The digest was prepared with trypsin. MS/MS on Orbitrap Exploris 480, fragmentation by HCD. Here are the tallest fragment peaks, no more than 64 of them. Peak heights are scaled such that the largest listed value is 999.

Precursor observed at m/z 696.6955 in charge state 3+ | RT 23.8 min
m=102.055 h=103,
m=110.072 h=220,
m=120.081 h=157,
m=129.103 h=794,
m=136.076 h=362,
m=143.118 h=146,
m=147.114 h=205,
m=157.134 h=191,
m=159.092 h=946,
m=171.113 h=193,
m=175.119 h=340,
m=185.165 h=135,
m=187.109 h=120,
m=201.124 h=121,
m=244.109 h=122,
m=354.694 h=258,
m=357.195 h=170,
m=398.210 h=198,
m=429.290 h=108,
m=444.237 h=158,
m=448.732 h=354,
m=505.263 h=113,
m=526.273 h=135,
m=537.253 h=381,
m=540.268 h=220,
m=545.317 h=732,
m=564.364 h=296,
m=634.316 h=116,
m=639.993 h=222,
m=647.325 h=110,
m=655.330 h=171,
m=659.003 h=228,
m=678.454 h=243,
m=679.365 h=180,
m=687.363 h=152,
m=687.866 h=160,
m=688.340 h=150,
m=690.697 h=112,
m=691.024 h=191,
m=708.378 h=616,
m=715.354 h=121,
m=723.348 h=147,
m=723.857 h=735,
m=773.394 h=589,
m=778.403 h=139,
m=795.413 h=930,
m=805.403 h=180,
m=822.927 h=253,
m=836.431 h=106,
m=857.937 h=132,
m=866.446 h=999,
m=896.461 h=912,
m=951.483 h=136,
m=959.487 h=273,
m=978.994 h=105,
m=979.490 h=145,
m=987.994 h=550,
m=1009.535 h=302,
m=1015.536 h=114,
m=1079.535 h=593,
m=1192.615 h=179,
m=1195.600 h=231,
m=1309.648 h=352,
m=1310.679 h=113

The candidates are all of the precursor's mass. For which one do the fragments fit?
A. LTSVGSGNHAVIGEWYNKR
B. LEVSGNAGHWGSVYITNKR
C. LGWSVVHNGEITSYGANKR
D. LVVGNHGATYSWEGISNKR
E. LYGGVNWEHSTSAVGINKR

C - LGWSVVHNGEITSYGANKR. b and y ions matched to peaks: 2 for A, 2 for B, 24 for C, 2 for D and 2 for E.

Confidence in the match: 0.99
Assignments: 102.06 immonium E; 110.07 immonium H; 136.08 immonium Y; 143.12 a2; 159.09 immonium W; 171.11 b2; 175.12 y1; 187.11 int SV; 244.11 int GW; 354.69 y6++; 357.20 b3; 398.21 y7++; 448.73 y8++; 540.27 b10++; 545.32 y5; 639.99 y17+++; 647.33 b12++; 655.33 y12++; 659.00 y18+++; 690.70 precursor-H2O+++; 691.02 precursor-NH3+++; 708.38 y6; 715.35 y13-NH3++; 723.86 y13++; 773.39 y14++; 795.41 y7; 822.93 y15++; 857.94 y16-NH3++; 866.45 y16++; 896.46 y8; 959.49 y17++; 978.99 y18-H2O++; 979.49 y18-NH3++; 987.99 y18++; 1009.54 y9; 1079.54 b10; 1192.62 b11; 1195.60 y11; 1309.65 y12